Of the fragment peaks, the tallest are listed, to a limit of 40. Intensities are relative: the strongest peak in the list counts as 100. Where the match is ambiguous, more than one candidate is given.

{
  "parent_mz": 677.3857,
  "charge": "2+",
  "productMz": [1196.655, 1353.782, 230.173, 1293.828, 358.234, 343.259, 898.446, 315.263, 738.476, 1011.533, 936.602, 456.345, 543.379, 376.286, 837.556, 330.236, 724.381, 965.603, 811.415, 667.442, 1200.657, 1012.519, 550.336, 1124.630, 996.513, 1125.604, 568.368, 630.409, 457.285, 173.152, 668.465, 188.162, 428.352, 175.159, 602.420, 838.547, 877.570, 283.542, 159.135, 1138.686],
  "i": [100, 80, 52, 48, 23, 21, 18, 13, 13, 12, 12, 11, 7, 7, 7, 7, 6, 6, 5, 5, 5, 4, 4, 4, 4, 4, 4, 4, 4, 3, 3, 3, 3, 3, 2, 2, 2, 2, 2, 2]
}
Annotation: 376.286 -> y1 +K(+229.16) | 550.336 -> y2 +C(+71.04) | 724.381 -> y3 +C(+71.04) | 811.415 -> y4 +S | 898.446 -> y5 +S | 1011.533 -> y6 +L | 343.259 -> b1 +(+229.16)-L | 456.345 -> b2 +L | 543.379 -> b3 +S | 630.409 -> b4 +S | 315.263 -> a1 | 428.352 -> a2 | 602.420 -> a4 | 1353.782 -> prec | 230.173 -> whole tag
Sequences that fit: {"(+229.16)-LLSSC(+71.04)C(+71.04)K(+229.16)": 0.90, "(+229.16)-ILSSC(+71.04)C(+71.04)K(+229.16)": 0.05}
These differ only by I and L, which have the same mass.
Monoisotopic mass: 1352.7562 Da | Precursor mass error: +0.5 ppm | Explained intensity: 48% | Observed mass: 1352.757 Da

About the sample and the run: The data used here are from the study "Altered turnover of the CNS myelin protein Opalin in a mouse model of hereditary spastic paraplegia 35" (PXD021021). Taxon: Mus musculus. The sample: material: brain myelin; mixed conditions: wild type and FA2H knockout at 6, 13 and 17 months. The digestion used trypsin. What were the spectra measured on? LTQ Orbitrap Velos. Fragment m/z values are singly charged equivalents where a charge could be assigned, and as recorded otherwise.